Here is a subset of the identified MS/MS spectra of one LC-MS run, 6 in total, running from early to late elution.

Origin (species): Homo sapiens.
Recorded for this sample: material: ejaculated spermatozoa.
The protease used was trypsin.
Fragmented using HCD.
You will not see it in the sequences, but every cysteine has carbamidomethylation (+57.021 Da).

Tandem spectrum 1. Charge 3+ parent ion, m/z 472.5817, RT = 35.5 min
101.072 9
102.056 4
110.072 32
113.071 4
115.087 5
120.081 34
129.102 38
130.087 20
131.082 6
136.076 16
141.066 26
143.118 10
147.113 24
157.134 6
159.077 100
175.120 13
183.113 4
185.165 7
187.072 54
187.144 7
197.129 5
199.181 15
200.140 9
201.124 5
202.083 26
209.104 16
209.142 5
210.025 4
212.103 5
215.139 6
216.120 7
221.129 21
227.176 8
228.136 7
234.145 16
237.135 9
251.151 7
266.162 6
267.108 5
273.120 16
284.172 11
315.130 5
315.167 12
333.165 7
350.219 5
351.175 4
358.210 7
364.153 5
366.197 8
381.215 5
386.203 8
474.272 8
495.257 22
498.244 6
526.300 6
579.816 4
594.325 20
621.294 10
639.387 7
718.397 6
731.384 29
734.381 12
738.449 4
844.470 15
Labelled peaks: 159.077 (a2); 187.072 (b2); 129.102 (y1-H2O); 120.081 (immonium F); 110.072 (immonium H); 731.384 (y6); 202.083 (internal SN); 147.113 (y1); 495.257 (y4); 594.325 (y5); 130.087 (y1-NH3); 234.145 (y2); 273.120 (internal ASN); 199.181 (internal LI-CO); 844.470 (y7); 315.167 (internal SNL); 237.135 (internal HV); 200.140 (internal NL-CO); 227.176 (internal LI); 366.197 (y6²⁺); 386.203 (internal ASNL); 251.151 (internal IH); 228.136 (internal NL); 498.244 (internal HVNF); 381.215 (y3); 350.219 (internal IHV); 209.142 (internal HV-CO); 351.175 (internal HVN); 579.816 (y10²⁺)
Peptide candidates:
  DAASNLIHVNFSK (secure)
Mods: none
Cleavages seen: 9 of 12
Measured neutral mass: 1414.723 Da

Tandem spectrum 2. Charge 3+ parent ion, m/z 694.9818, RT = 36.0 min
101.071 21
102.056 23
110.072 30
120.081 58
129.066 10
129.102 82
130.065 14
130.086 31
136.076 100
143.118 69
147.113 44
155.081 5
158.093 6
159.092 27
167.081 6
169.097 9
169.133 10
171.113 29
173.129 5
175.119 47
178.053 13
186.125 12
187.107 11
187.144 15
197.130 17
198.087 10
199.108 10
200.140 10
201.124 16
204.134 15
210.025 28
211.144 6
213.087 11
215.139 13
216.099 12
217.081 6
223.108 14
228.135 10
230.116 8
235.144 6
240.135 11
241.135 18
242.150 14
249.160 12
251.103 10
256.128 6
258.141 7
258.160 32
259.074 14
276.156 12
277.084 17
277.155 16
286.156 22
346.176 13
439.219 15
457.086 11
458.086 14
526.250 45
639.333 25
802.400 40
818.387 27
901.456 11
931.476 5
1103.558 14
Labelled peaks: 136.076 (immonium Y); 129.102 (y1-H2O); 143.118 (a2); 526.250 (y4); 147.113 (y1); 802.400 (y6); 130.086 (y1-NH3); 171.113 (b2); 639.333 (y5); 102.056 (immonium E); 101.071 (immonium Q); 439.219 (y3); 276.156 (y2)
Peptide candidates:
  GIEM(+15.99)YNQENSVYLSYEK (secure)
Mods: oxidation on M4
Cleavages seen: 7 of 16
Measured neutral mass: 2081.924 Da

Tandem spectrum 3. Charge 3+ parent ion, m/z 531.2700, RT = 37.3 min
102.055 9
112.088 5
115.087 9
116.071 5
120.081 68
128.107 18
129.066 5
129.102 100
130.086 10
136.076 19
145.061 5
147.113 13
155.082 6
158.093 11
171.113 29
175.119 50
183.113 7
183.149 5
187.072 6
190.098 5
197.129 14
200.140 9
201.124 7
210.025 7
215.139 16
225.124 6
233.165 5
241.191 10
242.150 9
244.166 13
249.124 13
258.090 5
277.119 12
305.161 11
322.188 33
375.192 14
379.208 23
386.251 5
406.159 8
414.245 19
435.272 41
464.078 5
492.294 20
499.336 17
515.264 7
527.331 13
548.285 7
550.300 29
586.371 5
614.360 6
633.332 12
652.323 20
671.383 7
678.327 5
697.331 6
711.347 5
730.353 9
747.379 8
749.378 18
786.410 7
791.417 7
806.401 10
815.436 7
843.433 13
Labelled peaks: 120.081 (immonium F); 175.119 (y1); 322.188 (y2); 379.208 (y3); 492.294 (y4); 652.323 (y5); 414.245 (b4); 749.378 (y6); 499.336 (a5); 375.192 (y6²⁺); 843.433 (b9); 527.331 (b5); 158.093 (y1-NH3); 305.161 (y2-NH3); 806.401 (y7); 815.436 (a9); 671.383 (b7); 786.410 (b8); 614.360 (b6); 386.251 (a4); 586.371 (a6); 112.088 (immonium R-NH3)
Peptide candidates:
  RGLSISGN(+0.98)GPCLGFR (secure)
Mods: deamidation on N8
Cleavages seen: 11 of 14
Measured neutral mass: 1590.788 Da

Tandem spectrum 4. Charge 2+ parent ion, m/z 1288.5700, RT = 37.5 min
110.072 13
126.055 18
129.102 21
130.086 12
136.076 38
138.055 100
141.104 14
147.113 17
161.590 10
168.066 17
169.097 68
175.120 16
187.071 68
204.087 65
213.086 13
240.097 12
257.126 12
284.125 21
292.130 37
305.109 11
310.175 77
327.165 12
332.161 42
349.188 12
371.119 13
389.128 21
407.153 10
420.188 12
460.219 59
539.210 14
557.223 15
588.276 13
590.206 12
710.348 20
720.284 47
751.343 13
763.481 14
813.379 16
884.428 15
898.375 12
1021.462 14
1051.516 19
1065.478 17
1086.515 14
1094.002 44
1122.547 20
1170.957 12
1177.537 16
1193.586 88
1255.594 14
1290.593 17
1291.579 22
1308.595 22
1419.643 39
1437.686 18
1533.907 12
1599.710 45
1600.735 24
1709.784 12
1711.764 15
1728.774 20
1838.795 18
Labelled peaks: 1193.586 (y10); 310.175 (y2); 169.097 (internal PA); 187.071 (b2); 460.219 (internal PAYQ); 720.284 (b7); 1599.710 (y13); 1094.002 (y18²⁺); 332.161 (internal PAY); 1419.643 (y12-NH3); 136.076 (immonium Y); 292.130 (internal YQ); 1291.579 (y11-NH3); 1308.595 (y11); 389.128 (b4); 284.125 (internal DPA); 129.102 (y1-H2O); 1122.547 (y9); 710.348 (y5); 1051.516 (y8); 1838.795 (y15-NH3); 147.113 (y1); 1290.593 (y11-H2O); 557.223 (b6); 539.210 (b6-H2O); 141.104 (internal PA-CO); 371.119 (b4-H2O); 751.343 (internal PAYQQY); 588.276 (internal PAYQQ); 213.086 (internal DP); 1709.784 (y14-H2O); 257.126 (internal QQ); 420.188 (internal YQQ); 130.086 (y1-NH3); 407.153 (internal YQD)
Peptide candidates:
  GESDPAYQQYQDAANNLREDYK via the M+1 peak (probable)
Mods: none
Cleavages seen: 12 of 21
Measured neutral mass: 2575.125 Da (M+1 peak)

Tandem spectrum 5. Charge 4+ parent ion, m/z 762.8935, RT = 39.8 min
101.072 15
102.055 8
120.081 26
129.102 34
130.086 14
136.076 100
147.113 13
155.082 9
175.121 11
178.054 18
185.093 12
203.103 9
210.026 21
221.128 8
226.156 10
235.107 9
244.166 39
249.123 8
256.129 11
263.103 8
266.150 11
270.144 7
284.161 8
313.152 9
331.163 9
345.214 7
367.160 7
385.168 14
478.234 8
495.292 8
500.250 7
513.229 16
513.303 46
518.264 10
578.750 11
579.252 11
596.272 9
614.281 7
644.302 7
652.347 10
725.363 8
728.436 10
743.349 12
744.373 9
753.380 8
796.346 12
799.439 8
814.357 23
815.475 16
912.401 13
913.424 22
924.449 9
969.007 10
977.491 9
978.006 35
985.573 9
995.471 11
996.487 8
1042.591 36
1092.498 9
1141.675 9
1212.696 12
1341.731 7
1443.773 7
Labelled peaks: 136.076 (immonium Y); 513.303 (y5); 244.166 (y2); 1042.591 (y11); 978.006 (y20²⁺); 129.102 (y1-H2O); 120.081 (immonium F); 815.475 (y8); 513.229 (internal PGTEQ); 101.072 (immonium Q); 130.086 (y1-NH3); 147.113 (y1); 185.093 (b2-H2O); 1212.696 (y13); 256.129 (internal PGT); 266.150 (internal PSV-H2O); 995.471 (b9); 518.264 (internal PSVYA); 969.007 (y20-H2O²⁺); 652.347 (y20³⁺); 728.436 (y7); 226.156 (y2-H2O); 985.573 (y10); 924.449 (b8); 235.107 (internal YA); 313.152 (b3-H2O); 977.491 (b9-H2O); 1141.675 (y12); 155.082 (internal PG); 203.103 (b2); 331.163 (b3); 495.292 (y5-H2O); 478.234 (b4); 284.161 (internal PSV); 102.055 (immonium E); 345.214 (y3); 614.281 (internal PGTEQT); 644.302 (b6-H2O); 1341.731 (y14); 270.144 (internal PAT)
Peptide candidates:
  TTQFPSVYAVPGTEQTEAVGGLSSKPATPK (secure)
Mods: none
Cleavages seen: 17 of 29
Measured neutral mass: 3047.545 Da

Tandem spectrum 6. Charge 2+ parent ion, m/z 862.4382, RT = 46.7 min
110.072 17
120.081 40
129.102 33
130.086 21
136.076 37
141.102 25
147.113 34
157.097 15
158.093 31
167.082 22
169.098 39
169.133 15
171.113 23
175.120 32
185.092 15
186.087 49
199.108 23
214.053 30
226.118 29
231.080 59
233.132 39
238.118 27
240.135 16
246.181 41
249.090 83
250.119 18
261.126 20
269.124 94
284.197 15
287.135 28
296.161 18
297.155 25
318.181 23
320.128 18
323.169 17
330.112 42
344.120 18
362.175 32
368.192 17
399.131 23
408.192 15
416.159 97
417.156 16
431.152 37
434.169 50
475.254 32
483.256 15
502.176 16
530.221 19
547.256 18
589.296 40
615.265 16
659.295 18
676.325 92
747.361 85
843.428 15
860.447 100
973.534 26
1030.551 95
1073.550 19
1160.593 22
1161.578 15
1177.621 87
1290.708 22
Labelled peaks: 860.447 (y8); 416.159 (b4-H2O); 1030.551 (y10); 269.124 (b3-H2O); 676.325 (y6); 1177.621 (y11); 747.361 (y7); 249.090 (internal TM(+15.99)); 231.080 (internal TM(+15.99)-H2O); 434.169 (b4); 186.087 (b2); 246.181 (y2); 120.081 (immonium F); 589.296 (y5); 233.132 (internal M(+15.99)I-CO); 431.152 (internal SNND); 147.113 (y1); 129.102 (y1-H2O); 362.175 (internal TM(+15.99)I); 475.254 (y4); 158.093 (a2); 287.135 (b3); 973.534 (y9); 318.181 (internal IFG); 171.113 (internal GI); 1160.593 (y11-NH3); 1290.708 (y12); 130.086 (y1-NH3); 261.126 (internal M(+15.99)I); 530.221 (b5-NH3); 344.120 (internal NND); 547.256 (b5); 320.128 (internal ATM(+15.99)); 659.295 (y6-NH3); 284.197 (internal GIL); 483.256 (b5-CH4SO); 843.428 (y8-NH3); 408.192 (internal M(+15.99)IF)
Peptide candidates:
  NATM(+15.99)IFGILASNNDVK (secure)
Mods: oxidation on M4
Cleavages seen: 13 of 15
Measured neutral mass: 1722.862 Da